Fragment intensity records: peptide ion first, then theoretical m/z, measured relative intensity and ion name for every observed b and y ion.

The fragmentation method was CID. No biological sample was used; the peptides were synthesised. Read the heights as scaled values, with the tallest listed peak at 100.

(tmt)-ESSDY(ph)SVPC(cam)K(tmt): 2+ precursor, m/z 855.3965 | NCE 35
359.213, 14% (b1)
376.276, 14% (y1)
446.245, 7% (b2)
533.277, 3% (b3)
536.306, 3% (y2)
632.778, 3% (y8^2)
633.359, 100% (y3)
648.304, 32% (b4)
732.428, 5% (y4)
819.460, 4% (y5)
891.333, 4% (b5)
978.365, 5% (b6)
1062.489, 20% (y6)
1077.434, 36% (b7)
1174.487, 1% (b8)
1177.516, 2% (y7)
1264.548, 4% (y8)
1334.517, 4% (b9)
1351.580, 7% (y9)

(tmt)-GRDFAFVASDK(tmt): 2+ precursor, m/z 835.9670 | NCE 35
376.276, 80% (y1)
443.293, 6% (b2)
462.250, 2% (b6^2)
491.303, 5% (y2)
511.785, 2% (b7^2)
547.303, 2% (b8^2)
558.320, 18% (b3)
578.335, 9% (y3)
590.819, 1% (b9^2)
648.333, 38% (b10^2)
649.372, 17% (y4)
692.875, 2% (y10^2)
705.388, 3% (b4)
748.440, 16% (y5)
776.425, 6% (b5)
895.509, 7% (y6)
923.494, 5% (b6)
966.546, 4% (y7)
1022.562, 8% (b7)
1093.599, 11% (b8)
1113.614, 32% (y8)
1180.631, 3% (b9)
1228.641, 14% (y9)
1295.658, 100% (b10)

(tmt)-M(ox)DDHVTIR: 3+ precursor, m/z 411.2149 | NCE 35
175.119, 6% (y1)
288.203, 3% (y2)
313.193, 32% (y5^2)
370.706, 100% (y6^2)
372.663, 61% (b4^2)
389.251, 58% (y3)
422.197, 10% (b5^2)
428.220, 23% (y7^2)
472.721, 3% (b6^2)
488.319, 45% (y4)
492.233, 58% (b2)
607.260, 13% (b3)
744.318, 6% (b4)

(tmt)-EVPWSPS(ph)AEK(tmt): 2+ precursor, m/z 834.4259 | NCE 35
359.213, 42% (b1)
376.276, 26% (y1)
458.281, 94% (b2)
464.223, 3% (y6^2)
505.318, 10% (y2)
555.334, 4% (b3)
557.263, 2% (y7^2)
576.355, 38% (y3)
605.789, 7% (y8^2)
655.323, 2% (y9^2)
741.413, 100% (b4)
743.354, 20% (y4)
840.407, 3% (y5)
925.498, 4% (b6)
927.439, 7% (y6)
1092.496, 1% (b7)
1113.518, 36% (y7)
1163.534, 4% (b8)
1210.571, 45% (y8)
1292.576, 7% (b9)
1309.639, 7% (y9)

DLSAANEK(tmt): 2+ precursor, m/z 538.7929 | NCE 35
229.118, 16% (b2)
316.150, 15% (b3)
345.703, 8% (y4^2)
376.276, 100% (y1)
381.221, 11% (y5^2)
387.187, 11% (b4)
424.737, 78% (y6^2)
458.225, 47% (b5)
481.279, 9% (y7^2)
505.318, 39% (y2)
572.267, 9% (b6)
619.361, 60% (y3)
690.398, 55% (y4)
701.310, 29% (b7)
761.435, 42% (y5)
848.468, 12% (y6)